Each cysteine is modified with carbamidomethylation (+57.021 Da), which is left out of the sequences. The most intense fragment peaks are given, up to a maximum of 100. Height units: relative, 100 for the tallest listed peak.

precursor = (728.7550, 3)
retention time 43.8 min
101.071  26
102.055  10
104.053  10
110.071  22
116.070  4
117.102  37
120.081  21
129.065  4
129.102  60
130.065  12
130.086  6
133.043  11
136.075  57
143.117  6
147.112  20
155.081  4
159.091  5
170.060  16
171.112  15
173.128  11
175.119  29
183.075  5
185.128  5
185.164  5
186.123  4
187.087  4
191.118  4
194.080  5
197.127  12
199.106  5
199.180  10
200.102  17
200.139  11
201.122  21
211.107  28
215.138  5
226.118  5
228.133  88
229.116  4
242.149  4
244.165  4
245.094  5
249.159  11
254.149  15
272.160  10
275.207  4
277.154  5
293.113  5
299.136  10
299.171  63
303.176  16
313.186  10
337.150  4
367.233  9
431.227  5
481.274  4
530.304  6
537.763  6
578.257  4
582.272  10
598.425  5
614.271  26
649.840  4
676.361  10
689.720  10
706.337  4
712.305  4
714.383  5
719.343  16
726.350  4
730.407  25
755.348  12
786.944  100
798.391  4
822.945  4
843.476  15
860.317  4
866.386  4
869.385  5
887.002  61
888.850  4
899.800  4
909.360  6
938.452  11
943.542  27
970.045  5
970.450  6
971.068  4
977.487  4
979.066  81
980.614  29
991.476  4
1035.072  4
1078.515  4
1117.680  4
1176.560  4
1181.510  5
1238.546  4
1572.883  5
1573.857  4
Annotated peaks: 147.112 -> y1; 275.207 -> y2; 598.425 -> y5; 980.614 -> y8; 1117.680 -> y9; 1572.883 -> y13; 786.944 -> y13^2; 887.002 -> y15^2; 943.542 -> y16^2; 979.066 -> y17^2; 228.133 -> b2; 299.171 -> b3; 129.102 -> y1-H2O; 130.086 -> y1-NH3; 211.107 -> b2-NH3; 481.274 -> b5-H2O; 200.139 -> a2; 173.128 -> int LS-CO; 185.128 -> int AL; 200.102 -> int QA; 201.122 -> int LS; 254.149 -> int ALS-H2O; 272.160 -> int ALS; 313.186 -> int QAL; 101.071 -> immonium Q; 102.055 -> immonium E; 110.071 -> immonium H
Possible identities: {"VQALSLPETQHPERPLLKK": "high"}
Formula: C98H166N28O28
Error: +0.2 ppm
Matched intensity: 54%
Backbone bonds with an ion: 9 of 18
Taxon: Homo sapiens
Precursor neutral mass: 2183.243 Da
Order not fixed by the main ion series: V1-Q2, S5-L6, P7-Q10, P12-R14, P15-L17

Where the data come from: Source organism: Homo sapiens. Sample details: material: ejaculated spermatozoa. Enzyme used for proteolysis: trypsin. Fragmentation | HCD.